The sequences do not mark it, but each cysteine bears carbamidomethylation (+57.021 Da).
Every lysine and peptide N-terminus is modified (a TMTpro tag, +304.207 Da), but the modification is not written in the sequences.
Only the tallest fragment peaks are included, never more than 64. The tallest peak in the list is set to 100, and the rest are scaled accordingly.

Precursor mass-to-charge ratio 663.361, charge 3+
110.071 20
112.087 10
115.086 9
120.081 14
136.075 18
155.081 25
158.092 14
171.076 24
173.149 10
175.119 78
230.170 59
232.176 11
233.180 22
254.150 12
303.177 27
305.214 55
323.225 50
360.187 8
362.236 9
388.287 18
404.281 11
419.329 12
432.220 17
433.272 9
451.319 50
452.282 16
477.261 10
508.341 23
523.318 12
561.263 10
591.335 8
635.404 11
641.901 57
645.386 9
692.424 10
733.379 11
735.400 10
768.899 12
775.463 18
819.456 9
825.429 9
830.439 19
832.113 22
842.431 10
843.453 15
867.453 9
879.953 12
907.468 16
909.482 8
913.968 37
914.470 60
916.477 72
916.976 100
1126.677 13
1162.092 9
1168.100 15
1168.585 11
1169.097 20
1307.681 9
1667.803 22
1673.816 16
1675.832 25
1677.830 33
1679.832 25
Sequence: FAGTGEQKEEQR (confidence 0.99)
Modifications: only the fixed ones
Molecular formula: C73[13C]14H140N20[15N]4O28
Calculated monoisotopic mass: 1987.0620 Da
Explained intensity: 22%
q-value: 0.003
Protein match: Deoxyribonuclease TATDN3 (TATDN3, Q17R31)
Precursor neutral mass: 1987.061 Da
Ions assigned:
m/z 112.087: immonium R-NH3
m/z 120.081: immonium F
m/z 158.092: y1-NH3
m/z 175.119: y1
m/z 303.177: y2
m/z 305.214: intact tag
m/z 432.220: y3
m/z 452.282: b1
m/z 523.318: b2
m/z 561.263: y4
m/z 733.379: y10++
m/z 768.899: y11++
m/z 843.453: b10++
m/z 867.453: b6
m/z 1307.681: y8

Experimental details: The specimen is from Homo sapiens. The peptides result from digestion with trypsin. Measured on Orbitrap Exploris 480 (HCD).